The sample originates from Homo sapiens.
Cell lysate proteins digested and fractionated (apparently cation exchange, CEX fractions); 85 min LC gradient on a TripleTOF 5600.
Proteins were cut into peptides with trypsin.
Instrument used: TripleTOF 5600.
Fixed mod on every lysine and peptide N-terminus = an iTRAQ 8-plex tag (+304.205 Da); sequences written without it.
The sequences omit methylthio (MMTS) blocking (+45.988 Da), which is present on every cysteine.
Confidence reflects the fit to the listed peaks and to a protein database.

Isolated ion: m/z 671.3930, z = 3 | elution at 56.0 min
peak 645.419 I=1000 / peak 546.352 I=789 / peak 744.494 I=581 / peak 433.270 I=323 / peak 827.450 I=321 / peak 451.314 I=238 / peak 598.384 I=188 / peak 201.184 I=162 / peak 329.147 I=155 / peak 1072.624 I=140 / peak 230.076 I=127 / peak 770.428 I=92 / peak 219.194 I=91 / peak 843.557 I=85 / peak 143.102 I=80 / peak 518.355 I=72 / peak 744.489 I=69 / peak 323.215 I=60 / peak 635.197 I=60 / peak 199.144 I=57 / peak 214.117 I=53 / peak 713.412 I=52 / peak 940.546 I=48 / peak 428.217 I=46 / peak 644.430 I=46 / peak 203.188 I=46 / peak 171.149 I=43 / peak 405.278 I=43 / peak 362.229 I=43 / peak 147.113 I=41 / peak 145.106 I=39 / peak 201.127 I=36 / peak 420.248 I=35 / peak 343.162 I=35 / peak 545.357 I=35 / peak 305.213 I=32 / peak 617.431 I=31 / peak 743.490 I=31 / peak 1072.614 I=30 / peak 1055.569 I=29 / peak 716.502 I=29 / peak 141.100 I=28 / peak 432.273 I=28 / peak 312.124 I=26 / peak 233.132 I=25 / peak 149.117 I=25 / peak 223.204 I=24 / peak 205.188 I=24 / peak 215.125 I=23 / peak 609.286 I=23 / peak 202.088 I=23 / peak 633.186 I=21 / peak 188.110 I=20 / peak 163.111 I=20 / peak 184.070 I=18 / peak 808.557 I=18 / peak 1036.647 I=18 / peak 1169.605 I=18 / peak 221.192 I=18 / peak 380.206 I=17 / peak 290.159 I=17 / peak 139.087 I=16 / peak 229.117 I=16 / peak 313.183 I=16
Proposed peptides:
- GALVVVNDLGGDFK (confident)
PTMs: only the fixed ones
Calculated monoisotopic mass: 2011.1563 Da
Error: +0.4 ppm
Matched intensity: 74%
Protein match: Peroxisomal multifunctional enzyme type 2 (HSD17B4, P51659)
Observed mass: 2011.157 Da
Order not fixed by the main ion series: none
Peaks accounted for:
peak 645.419 I=1000 "b4+" / peak 546.352 I=789 "b3+" / peak 744.494 I=581 "b5+" / peak 433.270 I=323 "b2+" / peak 827.450 I=321 "y5+" / peak 451.314 I=238 "y1+" / peak 598.384 I=188 "y2+" / peak 201.184 I=162 "n/a" / peak 329.147 I=155 "n/a" / peak 1072.624 I=140 "b8+" / peak 230.076 I=127 "internal ND" / peak 770.428 I=92 "y4+" / peak 219.194 I=91 "n/a" / peak 843.557 I=85 "b6+" / peak 143.102 I=80 "n/a" / peak 518.355 I=72 "a3+" / peak 744.489 I=69 "n/a" / peak 323.215 I=60 "n/a" / peak 635.197 I=60 "n/a" / peak 199.144 I=57 "internal VV" / peak 214.117 I=53 "internal VN" / peak 713.412 I=52 "y3+" / peak 940.546 I=48 "y6+" / peak 428.217 I=46 "n/a" / peak 644.430 I=46 "n/a" / peak 203.188 I=46 "n/a" / peak 171.149 I=43 "internal VV-CO" / peak 405.278 I=43 "a2+" / peak 362.229 I=43 "b1+" / peak 147.113 I=41 "n/a" / peak 145.106 I=39 "n/a" / peak 201.127 I=36 "n/a" / peak 420.248 I=35 "n/a" / peak 343.162 I=35 "internal NDL" / peak 545.357 I=35 "n/a" / peak 305.213 I=32 "cleaved tag" / peak 617.431 I=31 "n/a" / peak 743.490 I=31 "n/a" / peak 1072.614 I=30 "n/a" / peak 1055.569 I=29 "y7+" / peak 716.502 I=29 "n/a" / peak 141.100 I=28 "n/a" / peak 432.273 I=28 "n/a" / peak 312.124 I=26 "n/a" / peak 233.132 I=25 "n/a" / peak 149.117 I=25 "n/a" / peak 223.204 I=24 "n/a" / peak 205.188 I=24 "n/a" / peak 215.125 I=23 "n/a" / peak 609.286 I=23 "n/a" / peak 202.088 I=23 "n/a" / peak 633.186 I=21 "n/a" / peak 188.110 I=20 "n/a" / peak 163.111 I=20 "n/a" / peak 184.070 I=18 "n/a" / peak 808.557 I=18 "n/a" / peak 1036.647 I=18 "n/a" / peak 1169.605 I=18 "y8+" / peak 221.192 I=18 "n/a" / peak 380.206 I=17 "n/a" / peak 290.159 I=17 "n/a" / peak 139.087 I=16 "n/a" / peak 229.117 I=16 "internal DL" / peak 313.183 I=16 "internal VVN"